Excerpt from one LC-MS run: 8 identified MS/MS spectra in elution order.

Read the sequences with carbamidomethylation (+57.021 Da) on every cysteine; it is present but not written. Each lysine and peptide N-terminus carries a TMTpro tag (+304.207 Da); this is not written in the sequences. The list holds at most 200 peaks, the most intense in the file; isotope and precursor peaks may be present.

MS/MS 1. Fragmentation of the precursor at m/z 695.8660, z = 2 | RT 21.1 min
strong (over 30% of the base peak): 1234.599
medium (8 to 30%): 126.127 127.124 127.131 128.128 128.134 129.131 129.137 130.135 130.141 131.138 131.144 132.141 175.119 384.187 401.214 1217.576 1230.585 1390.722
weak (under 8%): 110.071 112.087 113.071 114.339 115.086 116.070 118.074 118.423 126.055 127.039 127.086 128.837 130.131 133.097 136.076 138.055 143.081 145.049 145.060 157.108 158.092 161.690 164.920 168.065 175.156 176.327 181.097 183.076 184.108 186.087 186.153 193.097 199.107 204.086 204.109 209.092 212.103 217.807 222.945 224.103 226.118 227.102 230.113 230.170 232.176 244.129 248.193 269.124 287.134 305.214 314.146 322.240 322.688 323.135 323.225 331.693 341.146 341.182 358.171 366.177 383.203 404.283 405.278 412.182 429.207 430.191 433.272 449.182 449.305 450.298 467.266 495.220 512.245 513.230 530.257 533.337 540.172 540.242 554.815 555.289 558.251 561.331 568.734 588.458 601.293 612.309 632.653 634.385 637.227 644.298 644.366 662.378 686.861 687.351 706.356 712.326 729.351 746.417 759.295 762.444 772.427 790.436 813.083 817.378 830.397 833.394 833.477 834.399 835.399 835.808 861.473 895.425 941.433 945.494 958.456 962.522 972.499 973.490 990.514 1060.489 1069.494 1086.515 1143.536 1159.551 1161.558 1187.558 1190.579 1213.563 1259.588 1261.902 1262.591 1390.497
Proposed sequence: QQTQAEPER
Conf.: firm, 99%
Precursor mass error: +0.1 ppm; Bonds covered: 7 of 8; Organism: Mus musculus
Ion assignments: 175.119 y1; 401.214 y3; 530.257 y4; 601.293 y5; 729.351 y6; 830.397 y7; 958.456 y8; 433.272 b1; 561.331 b2; 662.378 b3; 790.436 b4; 861.473 b5; 990.514 b6; 157.108 y1-18; 158.092 y1-17; 287.134 y2-17; 383.203 y3-18; 384.187 y3-17; 512.245 y4-18; 513.230 y4-17; 712.326 y6-17; 941.433 y8-17; 644.366 b3-18; 772.427 b4-18; 972.499 b6-18; 973.490 b6-17; 405.278 a1; 533.337 a2; 634.385 a3; 762.444 a4; 833.477 a5; 962.522 a6; 686.861 precursor-18^2; 687.351 precursor-17^2; 1390.722 precursor; 358.171 internal QTQ; 429.207 internal QTQA; 430.191 internal TQAE; 112.087 immonium R-17; 305.214 tag ion; 126.127 tag reporter; 127.124 tag reporter; 127.131 tag reporter; 128.128 tag reporter; 128.134 tag reporter; 129.131 tag reporter; 129.137 tag reporter; 130.131 tag reporter; 130.135 tag reporter; 130.141 tag reporter; 131.138 tag reporter; 131.144 tag reporter; 132.141 tag reporter

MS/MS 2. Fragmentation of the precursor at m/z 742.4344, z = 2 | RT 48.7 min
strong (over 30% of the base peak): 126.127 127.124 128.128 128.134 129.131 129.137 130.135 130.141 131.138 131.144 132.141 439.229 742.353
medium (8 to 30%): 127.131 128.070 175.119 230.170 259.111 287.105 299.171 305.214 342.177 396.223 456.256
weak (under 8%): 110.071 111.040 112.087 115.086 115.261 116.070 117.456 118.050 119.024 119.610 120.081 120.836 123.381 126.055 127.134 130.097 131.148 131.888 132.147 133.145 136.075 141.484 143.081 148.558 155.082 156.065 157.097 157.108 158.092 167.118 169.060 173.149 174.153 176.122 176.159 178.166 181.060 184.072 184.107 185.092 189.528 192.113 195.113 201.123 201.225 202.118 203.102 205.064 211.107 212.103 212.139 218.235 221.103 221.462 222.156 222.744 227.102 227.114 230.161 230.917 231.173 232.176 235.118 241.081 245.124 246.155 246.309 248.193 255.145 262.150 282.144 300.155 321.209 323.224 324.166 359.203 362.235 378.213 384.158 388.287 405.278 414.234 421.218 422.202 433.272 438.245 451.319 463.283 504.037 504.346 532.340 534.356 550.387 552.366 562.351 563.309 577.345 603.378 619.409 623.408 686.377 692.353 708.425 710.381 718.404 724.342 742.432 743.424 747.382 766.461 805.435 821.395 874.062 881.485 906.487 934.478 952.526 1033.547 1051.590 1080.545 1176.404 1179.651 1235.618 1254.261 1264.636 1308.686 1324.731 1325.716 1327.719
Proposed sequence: QVADSEVK
Conf.: good, 90%
Precursor mass error: +0.2 ppm; Bonds covered: 7 of 7; Organism: Mus musculus
Ion assignments: 451.319 y1; 550.387 y2; 766.461 y4; 881.485 y5; 952.526 y6; 1051.590 y7; 433.272 b1; 532.340 b2; 603.378 b3; 718.404 b4; 805.435 b5; 934.478 b6; 1033.547 b7; 405.278 a1; 504.346 a2; 906.487 a6; 742.432 precursor^2; 305.214 tag ion; 126.127 tag reporter; 127.124 tag reporter; 127.131 tag reporter; 127.134 tag reporter; 128.128 tag reporter; 128.134 tag reporter; 129.131 tag reporter; 129.137 tag reporter; 130.135 tag reporter; 130.141 tag reporter; 131.138 tag reporter; 131.144 tag reporter; 131.148 tag reporter; 132.141 tag reporter; 132.147 tag reporter; 133.145 tag reporter

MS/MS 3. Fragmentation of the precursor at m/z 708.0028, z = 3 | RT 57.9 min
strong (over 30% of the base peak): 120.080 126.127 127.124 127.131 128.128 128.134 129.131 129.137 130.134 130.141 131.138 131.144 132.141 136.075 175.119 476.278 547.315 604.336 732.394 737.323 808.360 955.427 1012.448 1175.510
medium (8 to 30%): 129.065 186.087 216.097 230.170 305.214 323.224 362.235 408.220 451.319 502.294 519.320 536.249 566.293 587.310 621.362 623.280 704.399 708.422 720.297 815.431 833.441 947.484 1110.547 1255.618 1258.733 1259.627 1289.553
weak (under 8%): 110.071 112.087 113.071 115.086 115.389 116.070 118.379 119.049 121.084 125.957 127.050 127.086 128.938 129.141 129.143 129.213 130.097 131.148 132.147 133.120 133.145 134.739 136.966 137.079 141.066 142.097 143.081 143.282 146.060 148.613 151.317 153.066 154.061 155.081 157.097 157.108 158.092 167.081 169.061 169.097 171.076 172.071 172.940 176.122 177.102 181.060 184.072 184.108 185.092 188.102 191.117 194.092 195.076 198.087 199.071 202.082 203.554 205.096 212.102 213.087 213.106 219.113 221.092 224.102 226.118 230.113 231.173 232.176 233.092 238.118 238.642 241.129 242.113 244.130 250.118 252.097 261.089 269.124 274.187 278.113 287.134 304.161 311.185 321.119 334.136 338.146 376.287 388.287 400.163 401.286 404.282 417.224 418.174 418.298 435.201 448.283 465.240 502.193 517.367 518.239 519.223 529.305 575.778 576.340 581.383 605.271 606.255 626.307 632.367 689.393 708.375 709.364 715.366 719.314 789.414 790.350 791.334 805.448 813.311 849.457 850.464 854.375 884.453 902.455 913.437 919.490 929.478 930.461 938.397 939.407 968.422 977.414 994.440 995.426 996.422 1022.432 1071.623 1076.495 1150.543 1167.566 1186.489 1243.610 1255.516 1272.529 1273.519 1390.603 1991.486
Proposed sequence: GNAGQTNYGFANSTMER
Conf.: firm, 99%
Precursor mass error: -0.2 ppm; Bonds covered: 16 of 16; Organism: Mus musculus
Ion assignments: 175.119 y1; 304.161 y2; 435.201 y3; 536.249 y4; 623.280 y5; 737.323 y6; 808.360 y7; 955.427 y8; 1012.448 y9; 1175.510 y10; 1289.553 y11; 1390.603 y12; 362.235 b1; 476.278 b2; 547.315 b3; 604.336 b4; 732.394 b5; 833.441 b6; 947.484 b7; 1110.547 b8; 1167.566 b9; 157.108 y1-18; 158.092 y1-17; 287.134 y2-17; 418.174 y3-17; 518.239 y4-18; 519.223 y4-17; 605.271 y5-18; 606.255 y5-17; 719.314 y6-18; 720.297 y6-17; 790.350 y7-18; 791.334 y7-17; 938.397 y8-17; 994.440 y9-18; 995.426 y9-17; 1272.529 y11-17; 529.305 b3-18; 587.310 b4-17; 715.366 b5-17; 815.431 b6-18; 929.478 b7-18; 930.461 b7-17; 1150.543 b9-17; 448.283 a2; 519.320 a3; 576.340 a4; 704.399 a5; 805.448 a6; 919.490 a7; 129.065 internal AG; 177.102 internal GF-28; 184.072 internal NS-18; 186.087 internal NA; 188.102 internal TN-28; 191.117 internal FA-28; 198.087 internal TN-18; 202.082 internal NS; 205.096 internal GF; 212.102 internal QT-18; 216.097 internal TN; 219.113 internal FA; 221.092 internal YG; 230.113 internal QT; 250.118 internal NY-28; 261.089 internal ME; 278.113 internal NY; 112.087 immonium R-17; 120.080 immonium F; 136.075 immonium Y; 305.214 tag ion; 126.127 tag reporter; 127.124 tag reporter; 127.131 tag reporter; 128.128 tag reporter; 128.134 tag reporter; 129.131 tag reporter; 129.137 tag reporter; 129.141 tag reporter; 129.143 tag reporter; 130.134 tag reporter; 130.141 tag reporter; 131.138 tag reporter; 131.144 tag reporter; 131.148 tag reporter; 132.141 tag reporter; 132.147 tag reporter; 133.145 tag reporter; 121.084 immonium F+i; 137.079 immonium Y+i; 176.122 y1+i; 213.106 internal QT-18+i; 996.422 y9-17+i

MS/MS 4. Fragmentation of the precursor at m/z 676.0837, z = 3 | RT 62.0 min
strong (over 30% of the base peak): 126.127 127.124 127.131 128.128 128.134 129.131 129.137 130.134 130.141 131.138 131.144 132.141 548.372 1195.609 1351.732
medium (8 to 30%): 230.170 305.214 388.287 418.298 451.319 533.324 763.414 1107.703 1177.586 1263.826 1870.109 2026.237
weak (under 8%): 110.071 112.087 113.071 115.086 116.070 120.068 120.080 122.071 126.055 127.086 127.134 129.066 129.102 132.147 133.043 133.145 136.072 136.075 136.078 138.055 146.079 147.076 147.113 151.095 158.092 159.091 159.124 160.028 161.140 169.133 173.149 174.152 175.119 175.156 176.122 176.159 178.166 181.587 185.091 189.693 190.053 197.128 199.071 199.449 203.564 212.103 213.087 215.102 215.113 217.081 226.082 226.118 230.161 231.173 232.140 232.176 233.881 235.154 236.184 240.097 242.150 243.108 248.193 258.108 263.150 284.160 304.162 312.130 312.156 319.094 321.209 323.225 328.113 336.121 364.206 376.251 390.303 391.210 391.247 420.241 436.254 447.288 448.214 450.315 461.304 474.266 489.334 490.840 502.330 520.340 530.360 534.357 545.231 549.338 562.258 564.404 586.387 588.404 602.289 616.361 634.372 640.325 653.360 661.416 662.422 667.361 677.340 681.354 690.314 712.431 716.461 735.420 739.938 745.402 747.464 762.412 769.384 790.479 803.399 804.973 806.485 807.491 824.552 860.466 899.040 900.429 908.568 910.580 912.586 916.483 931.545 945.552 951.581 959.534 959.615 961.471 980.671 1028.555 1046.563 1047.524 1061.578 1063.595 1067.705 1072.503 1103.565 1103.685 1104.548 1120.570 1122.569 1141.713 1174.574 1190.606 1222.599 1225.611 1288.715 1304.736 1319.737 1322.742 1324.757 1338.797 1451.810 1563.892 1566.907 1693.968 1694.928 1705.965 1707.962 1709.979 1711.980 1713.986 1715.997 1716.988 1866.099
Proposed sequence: IDTEPVSKPK
Conf.: firm, 99%
Precursor mass error: +0.0 ppm; Bonds covered: 9 of 9; Organism: Mus musculus
Ion assignments: 451.319 y1; 548.372 y2; 980.671 y3; 490.840 y3^2; 1067.705 y4; 534.357 y4^2; 1263.826 y6; 747.464 y8^2; 804.973 y9^2; 418.298 b1; 533.324 b2; 634.372 b3; 763.414 b4; 860.466 b5; 959.534 b6; 1046.563 b7; 739.938 b8^2; 530.360 y2-18; 616.361 b3-18; 745.402 b4-18; 1028.555 b7-18; 390.303 a1; 735.420 a4; 931.545 a6; 2026.237 precursor; 284.160 internal PVS; 716.461 internal PVSK; 305.214 tag ion; 126.127 tag reporter; 127.124 tag reporter; 127.131 tag reporter; 127.134 tag reporter; 128.128 tag reporter; 128.134 tag reporter; 129.131 tag reporter; 129.137 tag reporter; 130.134 tag reporter; 130.141 tag reporter; 131.138 tag reporter; 131.144 tag reporter; 132.141 tag reporter; 132.147 tag reporter; 133.145 tag reporter
Likely co-fragmented peptide: MLLQNSEGR (2+, m/z 676.37): 175.119 y1; 232.140 y2; 448.214 y4; 549.338 b2; 562.258 y5; 662.422 b3; 690.314 y6; 790.479 b4; 803.399 y7; 916.483 y8

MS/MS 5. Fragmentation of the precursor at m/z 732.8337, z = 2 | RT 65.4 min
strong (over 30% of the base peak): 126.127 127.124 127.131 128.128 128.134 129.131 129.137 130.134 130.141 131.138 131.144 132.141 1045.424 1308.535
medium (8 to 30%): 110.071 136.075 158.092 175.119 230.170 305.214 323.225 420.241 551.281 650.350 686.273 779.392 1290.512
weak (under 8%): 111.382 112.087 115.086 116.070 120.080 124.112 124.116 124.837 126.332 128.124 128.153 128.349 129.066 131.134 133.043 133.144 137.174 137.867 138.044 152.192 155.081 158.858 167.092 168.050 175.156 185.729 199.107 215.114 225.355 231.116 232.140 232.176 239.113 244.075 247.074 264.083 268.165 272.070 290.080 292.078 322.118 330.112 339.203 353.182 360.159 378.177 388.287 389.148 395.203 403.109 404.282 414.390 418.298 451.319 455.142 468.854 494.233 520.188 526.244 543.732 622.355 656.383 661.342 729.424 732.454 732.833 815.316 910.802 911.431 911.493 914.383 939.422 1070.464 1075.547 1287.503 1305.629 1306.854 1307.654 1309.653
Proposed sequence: DMVECMYGR
Conf.: firm, 99%
Precursor mass error: -0.2 ppm; Bonds covered: 8 of 8; Organism: Mus musculus
Ion assignments: 175.119 y1; 232.140 y2; 395.203 y3; 526.244 y4; 686.273 y5; 815.316 y6; 914.383 y7; 1045.424 y8; 420.241 b1; 551.281 b2; 650.350 b3; 779.392 b4; 939.422 b5; 1070.464 b6; 158.092 y1-17; 215.114 y2-17; 378.177 y3-17; 622.355 a3; 911.431 a5; 732.833 precursor^2; 360.159 internal MVE; 389.148 internal VEC; 455.142 internal CMY; 520.188 internal MVEC; 112.087 immonium R-17; 133.043 immonium C(cam); 136.075 immonium Y; 305.214 tag ion; 126.127 tag reporter; 127.124 tag reporter; 127.131 tag reporter; 128.124 tag reporter; 128.128 tag reporter; 128.134 tag reporter; 129.131 tag reporter; 129.137 tag reporter; 130.134 tag reporter; 130.141 tag reporter; 131.134 tag reporter; 131.138 tag reporter; 131.144 tag reporter; 132.141 tag reporter; 133.144 tag reporter

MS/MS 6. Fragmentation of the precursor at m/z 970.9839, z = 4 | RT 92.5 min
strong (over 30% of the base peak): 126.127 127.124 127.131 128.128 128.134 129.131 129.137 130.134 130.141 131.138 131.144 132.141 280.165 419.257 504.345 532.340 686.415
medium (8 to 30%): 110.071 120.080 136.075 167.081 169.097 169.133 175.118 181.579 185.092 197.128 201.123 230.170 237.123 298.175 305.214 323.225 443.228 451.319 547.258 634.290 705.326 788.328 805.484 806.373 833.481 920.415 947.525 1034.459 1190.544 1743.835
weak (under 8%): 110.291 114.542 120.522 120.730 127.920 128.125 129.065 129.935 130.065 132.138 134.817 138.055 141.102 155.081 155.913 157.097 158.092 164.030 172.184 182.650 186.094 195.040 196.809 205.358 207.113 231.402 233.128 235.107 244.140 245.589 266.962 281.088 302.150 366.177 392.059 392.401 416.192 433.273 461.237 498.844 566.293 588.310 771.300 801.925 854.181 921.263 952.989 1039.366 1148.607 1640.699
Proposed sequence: NIPGFNNSGNISSAPVTYPSIGAQGVNNTASGNNSR
Conf.: good, 90%
Precursor mass error: +0.1 ppm; Bonds covered: 15 of 35; Organism: Mus musculus
Ion assignments: 175.118 y1; 547.258 y5; 634.290 y6; 705.326 y7; 806.373 y8; 920.415 y9; 1034.459 y10; 1190.544 y12; 1743.835 y18; 419.257 b1; 532.340 b2; 686.415 b4; 833.481 b5; 947.525 b6; 1148.607 b8; 158.092 y1-17; 244.140 y2-18; 504.345 a2; 805.484 a5; 129.065 internal GA; 141.102 internal AP-28; 155.081 internal PG; 157.097 internal GV; 167.081 internal PS-18; 169.097 internal AP; 169.133 internal PV-28; 185.092 internal PS; 197.128 internal PV; 201.123 internal IS; 280.165 internal PVT-18; 298.175 internal PVT; 302.150 internal PGF; 416.192 internal PGFN; 461.237 internal PVTY; 120.080 immonium F; 136.075 immonium Y; 305.214 tag ion; 126.127 tag reporter; 127.124 tag reporter; 127.131 tag reporter; 128.125 tag reporter; 128.128 tag reporter; 128.134 tag reporter; 129.131 tag reporter; 129.137 tag reporter; 130.134 tag reporter; 130.141 tag reporter; 131.138 tag reporter; 131.144 tag reporter; 132.138 tag reporter; 132.141 tag reporter

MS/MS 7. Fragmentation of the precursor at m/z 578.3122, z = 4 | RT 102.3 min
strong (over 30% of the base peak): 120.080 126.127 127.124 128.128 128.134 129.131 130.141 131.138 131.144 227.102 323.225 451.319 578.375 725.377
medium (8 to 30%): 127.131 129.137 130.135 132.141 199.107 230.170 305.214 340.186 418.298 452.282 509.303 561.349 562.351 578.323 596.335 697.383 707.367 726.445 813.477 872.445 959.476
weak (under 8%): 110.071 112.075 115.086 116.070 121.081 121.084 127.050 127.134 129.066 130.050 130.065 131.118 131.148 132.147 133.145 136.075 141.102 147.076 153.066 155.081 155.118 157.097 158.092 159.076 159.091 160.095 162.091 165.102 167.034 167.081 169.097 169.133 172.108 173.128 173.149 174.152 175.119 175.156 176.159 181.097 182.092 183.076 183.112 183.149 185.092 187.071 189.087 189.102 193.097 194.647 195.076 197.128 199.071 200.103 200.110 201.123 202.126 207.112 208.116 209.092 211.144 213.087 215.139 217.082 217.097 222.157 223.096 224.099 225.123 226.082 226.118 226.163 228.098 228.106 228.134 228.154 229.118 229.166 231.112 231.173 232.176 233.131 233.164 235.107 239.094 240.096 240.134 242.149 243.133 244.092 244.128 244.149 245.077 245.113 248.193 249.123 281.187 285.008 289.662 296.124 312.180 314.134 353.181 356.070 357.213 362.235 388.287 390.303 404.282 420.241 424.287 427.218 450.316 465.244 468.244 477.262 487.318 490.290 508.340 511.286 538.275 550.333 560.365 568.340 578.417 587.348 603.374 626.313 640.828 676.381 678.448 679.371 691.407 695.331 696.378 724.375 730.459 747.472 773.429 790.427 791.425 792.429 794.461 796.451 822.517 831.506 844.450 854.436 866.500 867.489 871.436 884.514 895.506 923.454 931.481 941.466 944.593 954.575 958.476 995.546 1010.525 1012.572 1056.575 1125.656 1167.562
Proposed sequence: FGSEFSPELQASFQK
Conf.: firm, 99%
Precursor mass error: +0.3 ppm; Bonds covered: 12 of 14; Organism: Bos taurus
Ion assignments: 451.319 y1; 226.163 y1^2; 726.445 y3; 813.477 y4; 884.514 y5; 1012.572 y6; 1125.656 y7; 676.381 y9^2; 452.282 b1; 509.303 b2; 596.335 b3; 725.377 b4; 872.445 b5; 959.476 b6; 562.351 y2-17; 796.451 y4-17; 866.500 y5-18; 867.489 y5-17; 995.546 y6-17; 707.367 b4-18; 854.436 b5-18; 941.466 b6-18; 1167.562 b8-18; 424.287 a1; 568.340 a3; 697.383 a4; 844.450 a5; 931.481 a6; 157.097 internal SP-28; 159.076 internal AS; 167.081 internal SP-18; 172.108 internal QA-28; 185.092 internal SP; 189.087 internal SE-28; 199.071 internal SE-18; 199.107 internal PE-28; 200.103 internal QA; 207.112 internal FS-28; 209.092 internal PE-18; 215.139 internal EL-28; 217.082 internal SE; 217.097 internal FS-18; 225.123 internal EL-18; 227.102 internal PE; 235.107 internal FS; 242.149 internal LQ; 243.133 internal EL; 296.124 internal SPE-18; 314.134 internal SPE; 340.186 internal PEL; 427.218 internal SPEL; 468.244 internal PELQ; 626.313 internal PELQAS; 120.080 immonium F; 305.214 tag ion; 126.127 tag reporter; 127.124 tag reporter; 127.131 tag reporter; 127.134 tag reporter; 128.128 tag reporter; 128.134 tag reporter; 129.131 tag reporter; 129.137 tag reporter; 130.135 tag reporter; 130.141 tag reporter; 131.138 tag reporter; 131.144 tag reporter; 131.148 tag reporter; 132.141 tag reporter; 132.147 tag reporter; 133.145 tag reporter; 121.084 immonium F+i; 200.110 internal PE-28+i; 208.116 internal FS-28+i; 228.106 internal PE+i

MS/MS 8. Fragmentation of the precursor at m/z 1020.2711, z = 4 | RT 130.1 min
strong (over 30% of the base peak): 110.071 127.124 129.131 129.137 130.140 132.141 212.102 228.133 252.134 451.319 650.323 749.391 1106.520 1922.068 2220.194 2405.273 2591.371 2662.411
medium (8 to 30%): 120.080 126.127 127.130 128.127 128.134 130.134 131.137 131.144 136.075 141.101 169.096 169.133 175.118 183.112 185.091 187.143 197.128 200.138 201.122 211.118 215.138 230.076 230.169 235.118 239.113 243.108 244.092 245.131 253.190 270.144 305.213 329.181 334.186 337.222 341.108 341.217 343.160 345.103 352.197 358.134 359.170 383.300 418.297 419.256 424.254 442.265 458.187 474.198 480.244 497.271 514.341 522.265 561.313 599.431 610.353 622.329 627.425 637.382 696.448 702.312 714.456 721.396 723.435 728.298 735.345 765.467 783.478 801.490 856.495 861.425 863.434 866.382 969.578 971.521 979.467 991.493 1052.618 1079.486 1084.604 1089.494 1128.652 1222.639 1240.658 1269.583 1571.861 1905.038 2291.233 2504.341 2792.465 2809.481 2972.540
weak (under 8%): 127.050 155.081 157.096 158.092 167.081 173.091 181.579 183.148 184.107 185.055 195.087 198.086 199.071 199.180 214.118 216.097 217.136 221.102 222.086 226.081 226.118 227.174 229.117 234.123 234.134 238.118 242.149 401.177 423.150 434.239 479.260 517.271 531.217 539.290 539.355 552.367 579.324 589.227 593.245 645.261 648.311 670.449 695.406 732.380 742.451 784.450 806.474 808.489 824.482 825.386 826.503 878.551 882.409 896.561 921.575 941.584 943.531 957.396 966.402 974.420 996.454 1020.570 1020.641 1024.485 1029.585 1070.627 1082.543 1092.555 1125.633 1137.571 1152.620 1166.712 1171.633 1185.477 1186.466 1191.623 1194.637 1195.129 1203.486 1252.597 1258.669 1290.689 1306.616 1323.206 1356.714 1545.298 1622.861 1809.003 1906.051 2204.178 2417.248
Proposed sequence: GCQVNQDYFASVNAPSNPPRPAIVVLLMSMVNER
Conf.: firm, 99%
Precursor mass error: -0.1 ppm; Bonds covered: 24 of 33; Organism: Mus musculus
Ion assignments: 175.118 y1; 517.271 y4; 648.311 y5; 735.345 y6; 866.382 y7; 979.467 y8; 1092.555 y9; 1191.623 y10; 1290.689 y11; 1571.861 y14; 1922.068 y17; 2220.194 y20; 2291.233 y21; 2405.273 y22; 2504.341 y23; 2591.371 y24; 2662.411 y25; 2809.481 y26; 2972.540 y27; 522.265 b2; 650.323 b3; 749.391 b4; 863.434 b5; 991.493 b6; 1106.520 b7; 1269.583 b8; 158.092 y1-17; 401.177 y3-17; 359.170 y6-18^2; 1905.038 y17-17; 1194.637 y22-17^2; 1323.206 y25-17^2; 2792.465 y26-17; 1089.494 b7-17; 622.329 a3; 721.396 a4; 141.101 internal AP-28; 157.096 internal PS-28; 167.081 internal PS-18; 169.096 internal AP; 184.107 internal NP-28; 185.091 internal PS; 199.180 internal LL-28; 200.138 internal QV-28; 212.102 internal NP; 214.118 internal VN; 216.097 internal QD-28; 217.136 internal LM-28; 227.174 internal LL; 228.133 internal QV; 243.108 internal NQ; 244.092 internal QD; 245.131 internal LM; 343.160 internal VNE; 358.134 internal NQD; 474.198 internal MVNE; 120.080 immonium F; 136.075 immonium Y; 305.213 tag ion; 126.127 tag reporter; 127.124 tag reporter; 127.130 tag reporter; 128.127 tag reporter; 128.134 tag reporter; 129.131 tag reporter; 129.137 tag reporter; 130.134 tag reporter; 130.140 tag reporter; 131.137 tag reporter; 131.144 tag reporter; 132.141 tag reporter; 1195.129 y22-17^2+i; 1906.051 y17-17+i

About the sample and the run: The sample was prepared from Mus musculus. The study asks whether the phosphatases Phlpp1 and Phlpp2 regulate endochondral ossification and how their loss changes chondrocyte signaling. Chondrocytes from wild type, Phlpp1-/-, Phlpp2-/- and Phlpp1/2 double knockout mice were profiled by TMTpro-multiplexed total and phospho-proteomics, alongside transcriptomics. Sample conditions: material: chondrocytes; extract: total protein (unenriched); fraction: 09. Protease for the digest: trypsin. Mass spectrometer used: Orbitrap Fusion Lumos.